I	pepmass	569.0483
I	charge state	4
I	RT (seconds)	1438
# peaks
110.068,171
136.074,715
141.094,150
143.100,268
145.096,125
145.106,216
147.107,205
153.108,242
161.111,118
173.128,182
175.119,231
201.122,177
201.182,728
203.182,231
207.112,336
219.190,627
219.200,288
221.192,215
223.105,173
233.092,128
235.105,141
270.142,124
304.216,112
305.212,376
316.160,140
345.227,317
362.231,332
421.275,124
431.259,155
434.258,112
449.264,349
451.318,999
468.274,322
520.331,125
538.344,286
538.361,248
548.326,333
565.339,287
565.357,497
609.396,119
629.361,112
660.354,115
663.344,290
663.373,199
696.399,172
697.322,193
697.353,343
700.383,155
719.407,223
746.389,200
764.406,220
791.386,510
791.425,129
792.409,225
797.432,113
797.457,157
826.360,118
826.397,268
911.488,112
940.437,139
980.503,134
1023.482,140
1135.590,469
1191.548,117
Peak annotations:
- 451.32: y(1) +K[iTRAQ8plex]
- 538.34: y(2) +S
- 609.40: y(3) +A
- 362.23: b(1) +[iTRAQ8plex]-G
- 449.26: b(2) +S
- 548.33: b(3) +V
- 663.37: b(4) +D
- 764.41: b(5) +T
- 911.49: b(6) +F
- 431.26: b(2)-H2O
- 746.39: b(5)-H2O
- 980.50: b(7)-H2O
- 421.28: a(2)
- 520.33: a(3)
- 136.07: Imm-Y
- 305.21: intact tag
Match: [iTRAQ8plex]-GSVDTFSYSSLTDASK[iTRAQ8plex]
Probability correct: 99%
Mods: an iTRAQ 8-plex tag on the N-terminus and an iTRAQ 8-plex tag on K16
Molecular formula: C85[13C]14H157N23[15N]2O35
Calculated monoisotopic mass: 2272.1684 Da
Matched intensity: 30%
Bond coverage: 9 of 15
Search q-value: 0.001
Order not shown by the fragments: S7-D13

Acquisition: The sample was sourced from Arachis hypogaea. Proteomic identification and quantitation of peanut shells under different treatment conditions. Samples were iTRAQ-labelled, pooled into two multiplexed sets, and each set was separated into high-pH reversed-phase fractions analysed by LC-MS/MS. Sample details: run type: fraction series; material: shell; extract: high-pH reversed-phase peptide fraction; itraq channels: mixed treatment conditions. Enzymatic digestion was performed using trypsin. Instrument: TripleTOF 5600.